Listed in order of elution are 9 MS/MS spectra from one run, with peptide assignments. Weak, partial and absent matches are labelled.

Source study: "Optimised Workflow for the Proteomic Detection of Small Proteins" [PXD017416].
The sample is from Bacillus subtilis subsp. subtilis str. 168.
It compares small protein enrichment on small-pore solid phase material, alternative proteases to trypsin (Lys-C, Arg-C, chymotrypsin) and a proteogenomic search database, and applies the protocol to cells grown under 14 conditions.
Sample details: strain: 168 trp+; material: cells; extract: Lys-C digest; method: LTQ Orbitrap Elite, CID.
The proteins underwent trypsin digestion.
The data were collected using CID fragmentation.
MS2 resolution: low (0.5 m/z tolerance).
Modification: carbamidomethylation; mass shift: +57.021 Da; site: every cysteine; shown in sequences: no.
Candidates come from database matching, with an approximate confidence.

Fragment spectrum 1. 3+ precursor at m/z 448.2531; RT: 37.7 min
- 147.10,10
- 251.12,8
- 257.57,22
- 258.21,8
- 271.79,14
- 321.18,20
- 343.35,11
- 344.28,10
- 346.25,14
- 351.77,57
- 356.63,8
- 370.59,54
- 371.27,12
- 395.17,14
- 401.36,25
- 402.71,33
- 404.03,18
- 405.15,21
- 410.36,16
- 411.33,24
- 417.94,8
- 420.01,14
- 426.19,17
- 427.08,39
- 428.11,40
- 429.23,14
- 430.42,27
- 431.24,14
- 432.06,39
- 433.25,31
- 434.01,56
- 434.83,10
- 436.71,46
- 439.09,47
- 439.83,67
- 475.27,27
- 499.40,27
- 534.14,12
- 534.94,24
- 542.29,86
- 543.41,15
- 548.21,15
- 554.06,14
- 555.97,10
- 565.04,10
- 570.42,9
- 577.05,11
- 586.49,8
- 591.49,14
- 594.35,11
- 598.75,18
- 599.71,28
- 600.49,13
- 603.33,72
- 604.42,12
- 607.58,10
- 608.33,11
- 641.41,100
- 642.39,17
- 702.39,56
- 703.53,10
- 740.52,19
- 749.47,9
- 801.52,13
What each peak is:
147.10 → y(1)
346.25 → y(3)
475.27 → y(4)
603.33 → y(5)
702.39 → y(6)
351.77 → y(6)^2+
801.52 → y(7)
401.36 → y(7)^2+
542.29 → b(5)
271.79 → b(5)^2+
641.41 → b(6)
321.18 → b(6)^2+
740.52 → b(7)
370.59 → b(7)^2+
499.40 → b(9)^2+
534.94 → b(10)^2+
598.75 → b(11)^2+
543.41 → b(5) isotope
604.42 → y(5) isotope
642.39 → b(6) isotope
703.53 → y(6) isotope
Candidates:
#1 (+43.01)-TGRAIVVQEAQK, probability 0.80

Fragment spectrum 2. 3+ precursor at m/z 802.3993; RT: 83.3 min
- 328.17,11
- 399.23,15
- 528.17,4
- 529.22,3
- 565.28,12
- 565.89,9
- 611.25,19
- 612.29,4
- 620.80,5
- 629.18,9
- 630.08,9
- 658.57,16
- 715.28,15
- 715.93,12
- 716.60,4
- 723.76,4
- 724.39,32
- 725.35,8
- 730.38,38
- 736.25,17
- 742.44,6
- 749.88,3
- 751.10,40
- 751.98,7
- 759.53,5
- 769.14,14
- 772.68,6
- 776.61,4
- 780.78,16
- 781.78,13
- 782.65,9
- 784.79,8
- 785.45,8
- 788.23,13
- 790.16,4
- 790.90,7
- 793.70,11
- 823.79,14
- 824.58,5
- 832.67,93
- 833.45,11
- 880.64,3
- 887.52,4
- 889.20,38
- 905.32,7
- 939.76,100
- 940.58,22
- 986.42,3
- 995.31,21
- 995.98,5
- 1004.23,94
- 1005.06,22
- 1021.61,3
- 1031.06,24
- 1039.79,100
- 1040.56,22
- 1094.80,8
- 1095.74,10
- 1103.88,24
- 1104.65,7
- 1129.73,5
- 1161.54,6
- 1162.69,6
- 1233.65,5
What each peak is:
1129.73 → y(10)
658.57 → y(12)^2+
715.28 → y(13)^2+
751.10 → y(14)^2+
832.67 → y(15)^2+
889.20 → y(16)^2+
939.76 → y(17)^2+
1004.23 → y(18)^2+
1039.79 → y(19)^2+
1103.88 → y(20)^2+
736.25 → y(20)^3+
769.14 → y(21)^3+
328.17 → b(3)
399.23 → b(4)
528.17 → b(5)
629.18 → b(6)
742.44 → b(7)
905.32 → b(8)
611.25 → b(6)-18
724.39 → b(7)-18
887.52 → b(8)-18
730.38 → b(20)^3+ or y(20)-18^3+
1094.80 → b(20)^2+ or y(20)-18^2+
Candidates:
#1 (+43.01)-GVQAETIYANGEPAHEILNHAK, probability 0.85

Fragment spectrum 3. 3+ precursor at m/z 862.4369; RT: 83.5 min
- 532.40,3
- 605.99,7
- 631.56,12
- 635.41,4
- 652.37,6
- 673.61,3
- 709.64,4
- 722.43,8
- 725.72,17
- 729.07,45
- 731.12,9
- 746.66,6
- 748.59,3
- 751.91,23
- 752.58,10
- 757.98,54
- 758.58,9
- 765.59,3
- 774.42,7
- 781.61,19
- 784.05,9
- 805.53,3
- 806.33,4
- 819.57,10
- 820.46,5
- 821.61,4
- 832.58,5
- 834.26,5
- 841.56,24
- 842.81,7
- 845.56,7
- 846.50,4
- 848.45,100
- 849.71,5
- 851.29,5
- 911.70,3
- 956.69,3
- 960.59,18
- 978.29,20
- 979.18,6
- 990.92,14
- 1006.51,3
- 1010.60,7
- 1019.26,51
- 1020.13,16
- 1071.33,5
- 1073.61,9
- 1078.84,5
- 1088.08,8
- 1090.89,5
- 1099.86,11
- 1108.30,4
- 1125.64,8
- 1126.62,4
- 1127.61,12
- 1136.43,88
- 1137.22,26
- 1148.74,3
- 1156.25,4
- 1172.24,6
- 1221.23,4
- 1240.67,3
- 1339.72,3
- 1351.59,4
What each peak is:
532.40 → y(5)
631.56 → y(6)
1125.64 → y(10)
1240.67 → y(11)
1339.72 → y(12)
748.59 → y(13)^2+
805.53 → y(14)^2+
990.92 → y(18)^2+
1019.26 → y(19)^2+
725.72 → y(20)^3+
1136.43 → y(21)^2+
757.98 → y(21)^3+
781.61 → y(22)^3+
731.12 → b(14)^2+
978.29 → b(18)^2+
1099.86 → b(21)^2+
1156.25 → b(22)^2+
1073.61 → b(11)-17
1126.62 → y(10) isotope
Candidates:
#1 (+43.01)-SLAPHGGTLVNRVDESYDVSGIQK, probability 0.80

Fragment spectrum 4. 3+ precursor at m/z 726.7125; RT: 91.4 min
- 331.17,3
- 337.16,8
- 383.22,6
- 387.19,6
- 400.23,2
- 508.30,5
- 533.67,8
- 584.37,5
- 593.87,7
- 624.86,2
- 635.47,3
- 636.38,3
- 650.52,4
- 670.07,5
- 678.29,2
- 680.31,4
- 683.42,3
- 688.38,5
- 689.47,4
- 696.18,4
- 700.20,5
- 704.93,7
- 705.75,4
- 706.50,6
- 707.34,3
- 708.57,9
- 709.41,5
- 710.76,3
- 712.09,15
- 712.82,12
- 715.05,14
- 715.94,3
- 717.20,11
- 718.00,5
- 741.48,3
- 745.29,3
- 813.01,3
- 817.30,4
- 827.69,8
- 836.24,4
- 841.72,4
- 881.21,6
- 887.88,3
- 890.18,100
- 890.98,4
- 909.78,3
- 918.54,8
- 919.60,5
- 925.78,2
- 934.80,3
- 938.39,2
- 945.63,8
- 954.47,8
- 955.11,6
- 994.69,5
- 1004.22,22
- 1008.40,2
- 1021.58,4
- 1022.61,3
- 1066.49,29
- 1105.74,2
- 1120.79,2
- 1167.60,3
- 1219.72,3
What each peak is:
508.30 → y(4)
680.31 → y(6)
813.01 → y(14)^2+
890.18 → y(16)^2+
954.47 → y(17)^2+
1004.22 → y(18)^2+
400.23 → b(3)
383.22 → b(3)-17
Candidates:
#1 (+43.01)-KVEPGSQFTIRPDGDITFK, probability 0.25
#2 K(+43.01)VEPGSQFTIRPDGDITFK, probability 0.15

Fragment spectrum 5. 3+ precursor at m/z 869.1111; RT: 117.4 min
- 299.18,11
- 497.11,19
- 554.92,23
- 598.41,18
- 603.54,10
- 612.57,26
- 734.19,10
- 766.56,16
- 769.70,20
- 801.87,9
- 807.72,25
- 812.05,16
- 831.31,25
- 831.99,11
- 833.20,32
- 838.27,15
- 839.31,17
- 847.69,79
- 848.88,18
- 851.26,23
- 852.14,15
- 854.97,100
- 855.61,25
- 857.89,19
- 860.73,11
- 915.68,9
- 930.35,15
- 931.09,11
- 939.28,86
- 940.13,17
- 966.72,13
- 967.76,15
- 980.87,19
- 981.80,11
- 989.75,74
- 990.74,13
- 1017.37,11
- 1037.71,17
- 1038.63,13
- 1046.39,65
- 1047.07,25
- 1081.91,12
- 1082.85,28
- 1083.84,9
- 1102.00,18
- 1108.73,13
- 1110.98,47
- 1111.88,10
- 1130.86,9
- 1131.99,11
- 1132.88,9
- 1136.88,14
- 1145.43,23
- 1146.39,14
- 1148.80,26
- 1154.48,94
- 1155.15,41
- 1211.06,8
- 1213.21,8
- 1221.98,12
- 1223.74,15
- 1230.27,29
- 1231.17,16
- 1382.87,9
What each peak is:
966.72 → y(8)
1037.71 → y(9)
1108.73 → y(10)
554.92 → y(10)^2+
1223.74 → y(11)
612.57 → y(11)^2+
833.20 → y(15)^2+
939.28 → y(17)^2+
989.75 → y(18)^2+
1046.39 → y(19)^2+
1110.98 → y(20)^2+
1154.48 → y(21)^2+
1211.06 → y(22)^2+
807.72 → y(22)^3+
831.31 → y(23)^3+
299.18 → b(3)
1382.87 → b(13)
1148.80 → b(22)^2+
1230.27 → b(23)^2+
854.97 → b(17)-18^2+
1038.63 → y(9) isotope
Candidates:
#1 (+43.01)-AALSELTPDRLGDDAASNVRSLYK, probability 0.75

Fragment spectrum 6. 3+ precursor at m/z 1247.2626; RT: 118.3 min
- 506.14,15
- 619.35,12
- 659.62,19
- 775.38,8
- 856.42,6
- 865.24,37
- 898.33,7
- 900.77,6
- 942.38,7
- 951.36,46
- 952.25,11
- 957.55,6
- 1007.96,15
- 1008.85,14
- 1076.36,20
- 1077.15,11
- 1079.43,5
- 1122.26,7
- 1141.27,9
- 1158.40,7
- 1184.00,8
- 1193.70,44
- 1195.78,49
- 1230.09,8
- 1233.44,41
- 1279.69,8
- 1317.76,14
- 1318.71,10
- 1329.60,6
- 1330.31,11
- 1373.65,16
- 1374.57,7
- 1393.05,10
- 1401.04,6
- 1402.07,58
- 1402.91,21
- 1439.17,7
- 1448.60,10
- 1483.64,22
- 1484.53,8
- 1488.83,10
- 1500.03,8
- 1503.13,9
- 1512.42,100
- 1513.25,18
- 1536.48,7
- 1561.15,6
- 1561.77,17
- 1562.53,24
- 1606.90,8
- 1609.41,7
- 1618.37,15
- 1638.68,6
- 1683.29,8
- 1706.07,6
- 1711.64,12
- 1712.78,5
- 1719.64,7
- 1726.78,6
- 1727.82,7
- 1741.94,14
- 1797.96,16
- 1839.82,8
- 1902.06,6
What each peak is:
1317.76 → y(13)
659.62 → y(13)^2+
865.24 → y(17)^2+
900.77 → y(18)^2+
951.36 → y(19)^2+
1076.36 → y(21)^2+
1329.60 → y(26)^2+
1402.07 → y(28)^2+
1483.64 → y(29)^2+
1561.15 → y(31)^2+
1141.27 → y(34)^3+
506.14 → b(4)
619.35 → b(5)
775.38 → b(7)
1726.78 → b(16)
1839.82 → b(17)
1007.96 → y(20)^2+ or b(30)^3+
1318.71 → y(13) isotope
1727.82 → b(16) isotope
Candidates:
#1 (+43.01)-IYGEIVGYGSTGDAYHITAPAQDGEGGARAMQEAIK, probability 0.40

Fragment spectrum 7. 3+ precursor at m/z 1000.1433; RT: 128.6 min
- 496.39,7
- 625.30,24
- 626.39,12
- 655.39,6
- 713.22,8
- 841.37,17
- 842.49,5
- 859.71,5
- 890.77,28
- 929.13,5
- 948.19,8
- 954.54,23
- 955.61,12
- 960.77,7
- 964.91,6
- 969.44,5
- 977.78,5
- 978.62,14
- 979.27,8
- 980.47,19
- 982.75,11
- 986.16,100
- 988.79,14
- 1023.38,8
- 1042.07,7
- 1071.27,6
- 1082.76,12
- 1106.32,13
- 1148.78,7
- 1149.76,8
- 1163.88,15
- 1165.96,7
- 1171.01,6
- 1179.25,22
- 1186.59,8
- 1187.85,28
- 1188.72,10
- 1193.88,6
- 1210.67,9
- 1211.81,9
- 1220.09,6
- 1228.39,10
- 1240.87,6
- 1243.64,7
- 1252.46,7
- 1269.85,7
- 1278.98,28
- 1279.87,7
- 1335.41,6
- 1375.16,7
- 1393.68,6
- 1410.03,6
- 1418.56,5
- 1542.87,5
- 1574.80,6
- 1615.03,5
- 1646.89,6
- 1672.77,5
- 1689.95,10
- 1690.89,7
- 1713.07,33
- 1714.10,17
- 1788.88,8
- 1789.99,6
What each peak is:
496.39 → y(4)
625.30 → y(5)
841.37 → y(7)
954.54 → y(8)
1082.76 → y(9)
1210.67 → y(10)
713.22 → y(12)^2+
1106.32 → y(19)^2+
1163.88 → y(20)^2+
1228.39 → y(21)^2+
1278.98 → y(22)^2+
1335.41 → y(23)^2+
890.77 → y(23)^3+
929.13 → y(24)^3+
1186.59 → b(10)
1574.80 → b(14)
1689.95 → b(15)
1788.88 → b(16)
1023.38 → b(18)^2+
1187.85 → b(21)^2+
1252.46 → b(22)^2+
1269.85 → y(22)-18^2+
1672.77 → b(15)-17
626.39 → y(5) isotope
842.49 → y(7) isotope
955.61 → y(8) isotope
1690.89 → b(15) isotope
1789.99 → b(16) isotope
Candidates:
#1 (+43.01)-NGDITEDELRASTEDVQKLTDEYVSK, probability 0.65

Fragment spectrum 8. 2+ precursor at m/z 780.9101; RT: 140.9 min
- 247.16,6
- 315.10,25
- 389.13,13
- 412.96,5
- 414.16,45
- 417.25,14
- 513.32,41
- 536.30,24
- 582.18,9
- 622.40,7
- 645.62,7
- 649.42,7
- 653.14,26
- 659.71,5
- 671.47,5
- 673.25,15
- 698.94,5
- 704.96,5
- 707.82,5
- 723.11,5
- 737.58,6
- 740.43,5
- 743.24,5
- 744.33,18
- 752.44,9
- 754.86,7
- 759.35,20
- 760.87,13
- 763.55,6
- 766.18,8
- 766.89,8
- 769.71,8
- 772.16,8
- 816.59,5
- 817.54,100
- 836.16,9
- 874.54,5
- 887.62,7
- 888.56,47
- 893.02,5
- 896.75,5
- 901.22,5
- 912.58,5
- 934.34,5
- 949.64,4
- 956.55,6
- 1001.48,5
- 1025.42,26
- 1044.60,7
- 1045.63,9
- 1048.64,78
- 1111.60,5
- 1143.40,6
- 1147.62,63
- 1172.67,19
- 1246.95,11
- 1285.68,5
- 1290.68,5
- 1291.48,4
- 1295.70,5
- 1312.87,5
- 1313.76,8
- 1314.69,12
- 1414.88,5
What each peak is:
389.13 → y(3)
536.30 → y(4)
649.42 → y(5)
817.54 → y(7)
888.56 → y(8)
1048.64 → y(9)
1147.62 → y(10)
1246.95 → y(11)
315.10 → b(3)
414.16 → b(4)
513.32 → b(5)
673.25 → b(6)
744.33 → b(7)
912.58 → b(9)
1025.42 → b(10)
1172.67 → b(11)
1285.68 → b(12)
1414.88 → b(13)
772.16 → precursor-18^2+
Candidates:
#1 (+43.01)-AEAVVCAPALFLEK, probability 0.90

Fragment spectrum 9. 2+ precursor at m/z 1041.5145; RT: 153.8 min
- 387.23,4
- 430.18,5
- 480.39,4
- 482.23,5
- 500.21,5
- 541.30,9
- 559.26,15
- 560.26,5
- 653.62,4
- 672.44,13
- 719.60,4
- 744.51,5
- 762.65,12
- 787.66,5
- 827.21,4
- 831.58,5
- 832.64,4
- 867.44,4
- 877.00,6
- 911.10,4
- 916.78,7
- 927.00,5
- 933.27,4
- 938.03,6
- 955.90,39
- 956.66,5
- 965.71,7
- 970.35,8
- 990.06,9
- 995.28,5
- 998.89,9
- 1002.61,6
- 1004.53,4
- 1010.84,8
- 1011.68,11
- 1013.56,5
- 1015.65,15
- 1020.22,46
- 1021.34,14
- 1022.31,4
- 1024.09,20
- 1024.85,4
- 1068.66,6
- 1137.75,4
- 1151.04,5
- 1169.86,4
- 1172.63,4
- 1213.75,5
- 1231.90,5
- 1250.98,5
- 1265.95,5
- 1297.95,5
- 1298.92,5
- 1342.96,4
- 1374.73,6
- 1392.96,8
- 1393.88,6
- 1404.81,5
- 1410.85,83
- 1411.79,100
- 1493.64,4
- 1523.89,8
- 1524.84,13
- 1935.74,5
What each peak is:
719.60 → y(6)
1068.66 → y(9)
1410.85 → y(12)
1523.89 → y(13)
762.65 → y(13)^2+
827.21 → y(14)^2+
955.90 → y(17)^2+
430.18 → b(4)
559.26 → b(5)
672.44 → b(6)
541.30 → b(5)-18
560.26 → b(5) isotope
Candidates:
#1 (+43.01)-ESGLEIPNMTTFMQSLIK, probability 0.40